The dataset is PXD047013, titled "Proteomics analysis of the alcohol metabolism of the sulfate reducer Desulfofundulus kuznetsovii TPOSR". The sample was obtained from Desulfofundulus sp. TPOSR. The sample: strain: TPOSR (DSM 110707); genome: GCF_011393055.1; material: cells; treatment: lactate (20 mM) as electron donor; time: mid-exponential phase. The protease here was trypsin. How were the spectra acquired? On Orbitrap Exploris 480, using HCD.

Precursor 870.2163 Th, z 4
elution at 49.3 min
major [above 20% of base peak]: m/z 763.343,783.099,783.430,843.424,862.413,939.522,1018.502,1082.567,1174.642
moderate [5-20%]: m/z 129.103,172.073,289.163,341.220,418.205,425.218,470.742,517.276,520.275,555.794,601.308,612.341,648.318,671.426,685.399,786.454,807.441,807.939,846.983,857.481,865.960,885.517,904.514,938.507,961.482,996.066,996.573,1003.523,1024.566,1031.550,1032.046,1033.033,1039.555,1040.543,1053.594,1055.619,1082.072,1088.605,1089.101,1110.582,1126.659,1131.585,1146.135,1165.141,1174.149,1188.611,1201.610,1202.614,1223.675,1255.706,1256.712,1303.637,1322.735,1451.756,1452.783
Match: KVNGESLDPVALVEKLNALGGANGIGVVDMVENR (99%)
Modified residues: none | Formula: C149H253N43O50S | Calculated monoisotopic mass: 3476.8297 Da | Precursor error: +1.8 ppm | Backbone bonds with an ion: 21 of 33 | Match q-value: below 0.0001 | Protein match: Argininosuccinate synthase (argG, A0A1M6J1U4) | Order not fixed by the main ion series: K1-D8, E14-L16, N17-A18, G21-A22, N33-R34
Peaks accounted for:
172.073  int NG
289.163  y2
418.205  y3
470.742  b9 2+
517.276  y4
520.275  b10 2+
555.794  b11 2+
612.341  b12 2+
648.318  y5
763.343  y6
783.099  b24 3+
783.430  b24 3+ iso1
843.424  b8
846.983  b16 2+
862.413  y7
865.960  parent-NH3 4+
939.522  b18 2+
961.482  y8
996.066  b19 2+
996.573  b19 2+ iso1
1018.502  y9
1024.566  b20 2+
1039.555  b10
1088.605  b22 2+
1089.101  b22 2+ iso1
1110.582  b11
1131.585  y10
1165.141  b24-H2O 2+
1174.149  b24 2+
1188.611  y11
1223.675  b12
1322.735  b13
Likely co-fragmented peptide: VKALPDGMGFNALTGEYVNMIEAGIVDPAKVTR, charge 4, m/z 869.96; its peaks: y6 671.426, y7 786.454, y8 885.517, y10 1055.619, y11 1126.659, b12 1201.610, y12 1255.706